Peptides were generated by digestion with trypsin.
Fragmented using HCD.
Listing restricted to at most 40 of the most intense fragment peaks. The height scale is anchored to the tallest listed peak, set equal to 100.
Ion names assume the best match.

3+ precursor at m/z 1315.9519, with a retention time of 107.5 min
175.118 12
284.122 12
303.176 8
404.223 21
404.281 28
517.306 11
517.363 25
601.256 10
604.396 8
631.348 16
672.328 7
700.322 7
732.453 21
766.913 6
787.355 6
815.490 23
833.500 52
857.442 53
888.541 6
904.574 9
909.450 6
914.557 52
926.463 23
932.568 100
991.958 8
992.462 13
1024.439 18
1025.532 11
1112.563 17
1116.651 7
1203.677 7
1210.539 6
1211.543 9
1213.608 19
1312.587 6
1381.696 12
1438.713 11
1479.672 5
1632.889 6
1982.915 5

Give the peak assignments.
175.118 [y1] | 303.176 [y2] | 404.223 [y3] | 517.306 [y4] | 631.348 [y5] | 857.442 [y7] | 1024.439 [y8] | 1210.539 [y10] | 1479.672 [y13] | 404.281 [b1] | 517.363 [b2] | 604.396 [b3] | 732.453 [b4] | 833.500 [b5] | 932.568 [b6] | 1116.651 [b8] | 1203.677 [b9] | 926.463 [y8-H3PO4] | 1025.532 [y9-H3PO4] | 1112.563 [y10-H3PO4] | 1213.608 [y11-H3PO4] | 1381.696 [y13-H3PO4] | 1438.713 [y14-H3PO4] | 1982.915 [y19-H3PO4] | 991.958 [y19-H3PO4^2+] | 815.490 [b5-H2O] | 914.557 [b6-H2O] | 904.574 [a6] | 284.122 [internal PAD] | 992.462 [y19-H3PO4^2+ isotope]

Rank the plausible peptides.
- (tmtpro)-VLSQTVPSSGTNGVSM(ox)PADC(cam)TGPATSVS(ph)PENLTQR (confident, 99%)